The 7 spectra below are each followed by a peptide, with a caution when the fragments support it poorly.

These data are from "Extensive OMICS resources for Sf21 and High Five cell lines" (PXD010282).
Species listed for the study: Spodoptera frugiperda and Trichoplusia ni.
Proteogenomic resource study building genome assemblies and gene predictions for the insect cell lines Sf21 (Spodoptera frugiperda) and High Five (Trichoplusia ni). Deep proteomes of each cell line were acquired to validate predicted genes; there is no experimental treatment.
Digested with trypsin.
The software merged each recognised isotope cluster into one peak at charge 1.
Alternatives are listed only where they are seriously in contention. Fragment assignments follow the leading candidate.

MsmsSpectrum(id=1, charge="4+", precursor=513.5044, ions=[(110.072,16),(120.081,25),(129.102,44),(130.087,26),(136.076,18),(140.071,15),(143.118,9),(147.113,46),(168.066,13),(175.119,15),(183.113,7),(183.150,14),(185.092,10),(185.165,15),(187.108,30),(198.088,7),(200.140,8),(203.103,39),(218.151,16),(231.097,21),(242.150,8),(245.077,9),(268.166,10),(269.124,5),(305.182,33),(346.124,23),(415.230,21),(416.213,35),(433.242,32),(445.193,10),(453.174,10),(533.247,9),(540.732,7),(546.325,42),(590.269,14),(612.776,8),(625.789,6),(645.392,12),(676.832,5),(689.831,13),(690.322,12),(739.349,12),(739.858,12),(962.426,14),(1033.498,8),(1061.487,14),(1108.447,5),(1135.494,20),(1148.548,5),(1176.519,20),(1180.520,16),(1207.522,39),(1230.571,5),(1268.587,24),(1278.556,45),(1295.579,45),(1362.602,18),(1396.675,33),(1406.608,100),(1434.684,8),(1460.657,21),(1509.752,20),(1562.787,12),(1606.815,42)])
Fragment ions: 147.113 [y1], 218.151 [y2], 305.182 [y3], 433.242 [y4], 546.325 [y5], 645.392 [y6], 1396.675 [y13], 1509.752 [y14], 1606.815 [y15], 231.097 [b2], 346.124 [b3], 445.193 [b4], 1108.447 [b10], 1207.522 [b11], 1278.556 [b12], 1406.608 [b13], 129.102 [y1-18], 130.087 [y1-17], 200.140 [y2-18], 415.230 [y4-18], 416.213 [y4-17], 689.831 [y13-18^2], 690.322 [y13-17^2], 203.103 [a2], 242.150 [LQ internal], 245.077 [ED internal], 268.166 [PLG internal]
Interpretation: TEDVPLGEQTVAQVLQSAK and a calcium ion in place of two protons (+37.947 Da), position not fixed by the fragments [90%]

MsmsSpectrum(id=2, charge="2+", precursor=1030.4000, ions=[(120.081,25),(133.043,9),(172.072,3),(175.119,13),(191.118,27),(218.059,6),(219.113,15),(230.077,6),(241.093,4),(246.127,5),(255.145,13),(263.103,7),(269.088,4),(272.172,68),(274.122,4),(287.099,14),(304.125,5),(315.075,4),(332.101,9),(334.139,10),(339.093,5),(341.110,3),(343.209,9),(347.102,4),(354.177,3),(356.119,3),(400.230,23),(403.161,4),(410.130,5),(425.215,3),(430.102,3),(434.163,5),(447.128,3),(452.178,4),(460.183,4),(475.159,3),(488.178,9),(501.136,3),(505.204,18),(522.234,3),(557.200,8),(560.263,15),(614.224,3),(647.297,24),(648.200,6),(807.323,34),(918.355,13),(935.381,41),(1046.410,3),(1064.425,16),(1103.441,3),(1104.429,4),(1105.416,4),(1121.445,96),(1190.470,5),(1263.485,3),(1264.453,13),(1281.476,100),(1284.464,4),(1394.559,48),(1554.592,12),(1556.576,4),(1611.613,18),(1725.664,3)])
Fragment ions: 175.119 [y1], 272.172 [y2], 343.209 [y3], 400.230 [y4], 560.263 [y5], 647.297 [y6], 807.323 [y7], 935.381 [y8], 1064.425 [y9], 1121.445 [y10], 1281.476 [y11], 1394.559 [y12], 1554.592 [y13], 1611.613 [y14], 1725.664 [y15], 219.113 [b2], 334.139 [b3], 505.204 [b5], 255.145 [y2-17], 918.355 [y8-17], 1046.410 [y9-18], 1103.441 [y10-18], 1104.429 [y10-17], 1264.453 [y11-17], 488.178 [b5-17], 191.118 [a2], 172.072 [NG internal], 218.059 [GC[Carbamidomethyl] internal], 230.077 [DN internal], 246.127 [C[Carbamidomethyl]L-28 internal], 263.103 [FD internal], 274.122 [C[Carbamidomethyl]L internal], 287.099 [DNG internal], 332.101 [NGC[Carbamidomethyl] internal], 347.102 [C[Carbamidomethyl]GE internal], 447.128 [DNGC[Carbamidomethyl] internal], 460.183 [LC[Carbamidomethyl]GE internal], 475.159 [C[Carbamidomethyl]GEQ internal], 120.081 [immonium F], 133.043 [immonium C(cam)]
Interpretation: AFDNGC[Carbamidomethyl]LC[Carbamidomethyl]GEQC[Carbamidomethyl]SC[Carbamidomethyl]GAPR via the M+1 peak [99%]

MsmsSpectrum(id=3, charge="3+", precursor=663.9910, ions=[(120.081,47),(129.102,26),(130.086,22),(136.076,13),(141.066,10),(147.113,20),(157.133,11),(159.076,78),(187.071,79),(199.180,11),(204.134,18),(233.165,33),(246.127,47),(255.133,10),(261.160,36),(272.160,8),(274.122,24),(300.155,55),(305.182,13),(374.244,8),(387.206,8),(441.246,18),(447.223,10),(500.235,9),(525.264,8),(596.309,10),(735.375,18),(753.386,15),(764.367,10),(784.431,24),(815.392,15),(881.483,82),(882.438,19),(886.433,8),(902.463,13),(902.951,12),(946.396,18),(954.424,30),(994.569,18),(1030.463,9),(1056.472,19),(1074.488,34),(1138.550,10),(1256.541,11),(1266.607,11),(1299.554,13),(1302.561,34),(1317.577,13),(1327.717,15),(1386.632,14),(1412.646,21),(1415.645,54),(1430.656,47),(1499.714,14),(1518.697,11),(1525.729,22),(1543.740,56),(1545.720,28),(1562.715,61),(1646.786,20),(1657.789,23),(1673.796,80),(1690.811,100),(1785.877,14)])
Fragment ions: 147.113 [y1], 204.134 [y2], 305.182 [y3], 525.264 [y5], 596.309 [y6], 1317.577 [y12], 1430.656 [y13], 1543.740 [y14], 1690.811 [y15], 187.071 [b2], 300.155 [b3], 447.223 [b4], 954.424 [b8], 1138.550 [b10], 1266.607 [b11], 129.102 [y1-18], 130.086 [y1-17], 1299.554 [y12-18], 1412.646 [y13-18], 1525.729 [y14-18], 1673.796 [y15-17], 1785.877 [y16-18], 784.431 [b7-17], 159.076 [a2], 272.160 [a3], 233.165 [LF-28 internal], 261.160 [LF internal], 374.244 [LFL internal], 441.246 [AIQQ internal], 120.081 [immonium F], 136.076 [immonium Y]
Interpretation: DALFLIQDAIQQAGYTGK plus a calcium ion in place of two protons (+37.947 Da), site not determined [90%]

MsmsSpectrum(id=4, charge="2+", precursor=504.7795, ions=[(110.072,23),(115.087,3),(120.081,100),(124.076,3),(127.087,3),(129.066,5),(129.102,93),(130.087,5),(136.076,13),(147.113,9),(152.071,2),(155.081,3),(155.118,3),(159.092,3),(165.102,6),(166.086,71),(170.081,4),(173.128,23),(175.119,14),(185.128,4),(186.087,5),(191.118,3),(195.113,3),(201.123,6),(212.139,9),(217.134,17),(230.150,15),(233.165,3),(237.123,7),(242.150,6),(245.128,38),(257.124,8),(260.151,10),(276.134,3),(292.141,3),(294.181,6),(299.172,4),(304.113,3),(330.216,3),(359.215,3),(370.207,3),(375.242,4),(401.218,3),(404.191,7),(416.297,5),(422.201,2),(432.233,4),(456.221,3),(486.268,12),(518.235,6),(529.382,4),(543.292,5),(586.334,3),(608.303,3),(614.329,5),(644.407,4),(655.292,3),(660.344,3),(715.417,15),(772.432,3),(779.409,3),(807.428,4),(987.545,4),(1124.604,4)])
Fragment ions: 166.086 [y1], 237.123 [y2], 422.201 [y4], 779.409 [y7], 230.150 [b2], 294.181 [b5^2], 715.417 [b6], 772.432 [b7], 276.134 [y3-18], 404.191 [y4-18], 212.139 [b2-18], 257.124 [QGA internal], 299.172 [IQG internal], 370.207 [IQGA internal], 486.268 [PFIQ internal], 543.292 [PFIQG internal], 614.329 [PFIQGA internal], 120.081 [immonium F]
Interpretation: TKPFIQGAF [98%]
Mass error: +0.4 ppm

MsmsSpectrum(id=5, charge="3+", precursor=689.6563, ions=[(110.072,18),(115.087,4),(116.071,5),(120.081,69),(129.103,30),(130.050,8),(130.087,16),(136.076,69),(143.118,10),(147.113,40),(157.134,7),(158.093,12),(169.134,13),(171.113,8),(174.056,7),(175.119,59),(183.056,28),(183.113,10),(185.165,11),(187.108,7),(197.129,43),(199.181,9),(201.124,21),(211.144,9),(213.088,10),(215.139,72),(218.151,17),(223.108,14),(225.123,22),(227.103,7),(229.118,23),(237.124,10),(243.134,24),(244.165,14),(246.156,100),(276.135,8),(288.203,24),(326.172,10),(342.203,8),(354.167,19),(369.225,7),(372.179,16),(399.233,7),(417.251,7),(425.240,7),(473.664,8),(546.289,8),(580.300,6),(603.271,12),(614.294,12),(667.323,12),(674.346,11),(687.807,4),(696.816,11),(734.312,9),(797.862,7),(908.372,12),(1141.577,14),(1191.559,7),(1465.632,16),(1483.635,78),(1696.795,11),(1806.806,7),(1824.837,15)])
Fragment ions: 175.119 [y1], 246.156 [y2], 908.372 [y7], 1483.635 [y12], 1824.837 [y15], 243.134 [b2], 372.179 [b3], 158.093 [y1-17], 1465.632 [y12-18], 1806.806 [y15-18], 225.123 [b2-18], 354.167 [b3-18], 1141.577 [b10-18], 215.139 [a2], 342.203 [LEV internal]
Interpretation: ELEVIPVLLDC[Carbamidomethyl]C[Carbamidomethyl]NIDAR with a calcium ion in place of two protons (+37.947 Da); the site is not settled [40%]; or another sequence or form [60%]

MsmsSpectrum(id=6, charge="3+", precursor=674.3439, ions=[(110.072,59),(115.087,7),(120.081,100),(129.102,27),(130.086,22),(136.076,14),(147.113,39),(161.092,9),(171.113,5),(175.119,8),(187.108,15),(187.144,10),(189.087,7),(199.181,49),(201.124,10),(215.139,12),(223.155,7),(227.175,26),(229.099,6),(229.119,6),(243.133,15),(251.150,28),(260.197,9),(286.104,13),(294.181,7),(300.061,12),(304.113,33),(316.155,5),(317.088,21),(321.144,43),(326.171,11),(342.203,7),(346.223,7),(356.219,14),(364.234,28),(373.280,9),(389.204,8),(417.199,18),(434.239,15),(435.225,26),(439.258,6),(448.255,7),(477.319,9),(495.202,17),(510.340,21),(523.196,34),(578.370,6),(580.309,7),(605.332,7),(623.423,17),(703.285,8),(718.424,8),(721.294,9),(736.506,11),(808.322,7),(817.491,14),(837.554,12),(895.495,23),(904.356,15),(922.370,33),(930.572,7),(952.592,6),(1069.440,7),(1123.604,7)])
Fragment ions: 147.113 [y1], 260.197 [y2], 373.280 [y3], 187.144 [y3^2], 510.340 [y4], 623.423 [y5], 736.506 [y6], 837.554 [y7], 523.196 [b4], 721.294 [b6], 808.322 [b7], 922.370 [b8], 1069.440 [b9], 129.102 [y1-18], 130.086 [y1-17], 703.285 [b6-18], 904.356 [b8-18], 229.099 [a2], 495.202 [a4], 161.092 [TS-28 internal], 189.087 [TS internal], 199.181 [LI-28 internal], 215.139 [TL internal], 223.155 [IH-28 internal], 227.175 [LI internal], 243.133 [LE internal], 251.150 [IH internal], 364.234 [LIH internal], 477.319 [LIHL internal], 110.072 [immonium H], 120.081 [immonium F]
Interpretation: C[Pyro-carbamidomethyl]LEHPTSNFDTLIHLLK [70%]; or another sequence or form [30%]

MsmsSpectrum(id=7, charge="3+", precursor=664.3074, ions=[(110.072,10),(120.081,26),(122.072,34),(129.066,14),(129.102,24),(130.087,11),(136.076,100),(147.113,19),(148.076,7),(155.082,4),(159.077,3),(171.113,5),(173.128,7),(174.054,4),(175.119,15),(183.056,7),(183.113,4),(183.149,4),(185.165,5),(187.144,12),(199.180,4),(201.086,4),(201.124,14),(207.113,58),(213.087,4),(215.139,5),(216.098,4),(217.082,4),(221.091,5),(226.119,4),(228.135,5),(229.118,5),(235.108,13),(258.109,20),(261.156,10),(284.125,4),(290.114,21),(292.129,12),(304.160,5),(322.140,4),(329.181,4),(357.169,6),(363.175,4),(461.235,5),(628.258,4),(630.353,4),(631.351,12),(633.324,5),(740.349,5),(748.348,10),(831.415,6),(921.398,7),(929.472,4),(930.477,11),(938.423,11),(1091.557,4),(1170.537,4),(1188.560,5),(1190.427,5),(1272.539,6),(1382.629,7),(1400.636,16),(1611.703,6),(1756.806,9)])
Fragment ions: 147.113 [y1], 261.156 [y2], 1188.560 [y11], 1400.636 [y13], 1756.806 [y17], 235.108 [b2], 292.129 [b3], 1190.427 [b11], 129.102 [y1-18], 130.087 [y1-17], 1170.537 [y11-18], 1382.629 [y13-18], 207.113 [a2], 129.066 [GA internal], 171.113 [LG internal], 187.144 [TL-28 internal], 201.086 [AE internal], 201.124 [EV-28 internal], 213.087 [PD internal], 215.139 [TL internal], 221.091 [YG internal], 228.135 [GVA internal], 229.118 [EV internal], 258.109 [GAE internal], 120.081 [immonium F], 136.076 [immonium Y]
Interpretation: AYGAEVPDSFDTLGVAVNK, carrying a calcium ion in place of two protons (+37.947 Da) at an undetermined site [40%]; or another sequence or form [60%]